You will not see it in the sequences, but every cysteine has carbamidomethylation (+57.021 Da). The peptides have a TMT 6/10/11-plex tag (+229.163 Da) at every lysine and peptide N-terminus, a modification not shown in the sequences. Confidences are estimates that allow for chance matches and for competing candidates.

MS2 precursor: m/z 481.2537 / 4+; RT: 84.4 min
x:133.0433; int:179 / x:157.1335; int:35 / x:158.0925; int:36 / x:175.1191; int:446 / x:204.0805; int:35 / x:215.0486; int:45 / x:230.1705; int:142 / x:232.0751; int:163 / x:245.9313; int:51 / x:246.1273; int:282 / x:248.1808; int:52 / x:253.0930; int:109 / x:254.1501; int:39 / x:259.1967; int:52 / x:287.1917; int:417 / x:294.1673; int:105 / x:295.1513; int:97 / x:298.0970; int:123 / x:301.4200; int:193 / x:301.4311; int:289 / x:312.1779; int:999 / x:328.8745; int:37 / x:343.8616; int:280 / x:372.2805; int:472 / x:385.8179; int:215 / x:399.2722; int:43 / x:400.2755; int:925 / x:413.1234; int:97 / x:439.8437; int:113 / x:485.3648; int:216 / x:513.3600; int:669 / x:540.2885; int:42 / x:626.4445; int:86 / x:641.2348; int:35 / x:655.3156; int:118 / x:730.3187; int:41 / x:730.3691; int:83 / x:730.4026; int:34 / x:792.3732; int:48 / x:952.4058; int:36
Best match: GLLIACLCHDLDHR
Match confidence: confident
Chemical formula: C79[13C]4H137N24[15N]O23S2; Theoretical neutral mass: 1920.9865 Da; Mass error: -0.4 ppm; Intensity explained: 75%; Bond coverage: 10 of 13; Residues the ladder does not order: A5-L7, L11-D12
Peak annotations: 175.1191 y1, 312.1779 y2, 540.2885 y4, 655.3156 y5, 792.3732 y6, 952.4058 y7, 287.1917 b1, 400.2755 b2, 513.3600 b3, 626.4445 b4, 158.0925 y1-NH3, 294.1673 y2-H2O, 295.1513 y2-NH3, 259.1967 a1, 372.2805 a2, 485.3648 a3, 204.0805 int(AC-CO), 232.0751 int(AC), 253.0930 int(HD), 298.0970 int(CH), 413.1234 int(CHD), 133.0433 imm(C(cam)), 230.1705 tag ion

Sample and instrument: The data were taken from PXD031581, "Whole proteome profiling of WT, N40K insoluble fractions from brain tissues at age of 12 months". The biological material was derived from Mus musculus. Sample conditions: run type: fraction series; material: hippocampus; time: 12 months of age; extract: RIPA-insoluble fraction (8 M urea, 2% SDS); tmt mix: wild type and N40K transgenic; fraction: 29. The peptides result from digestion with trypsin. For these measurements the instrument was Q Exactive HF and fragmentation was done by HCD.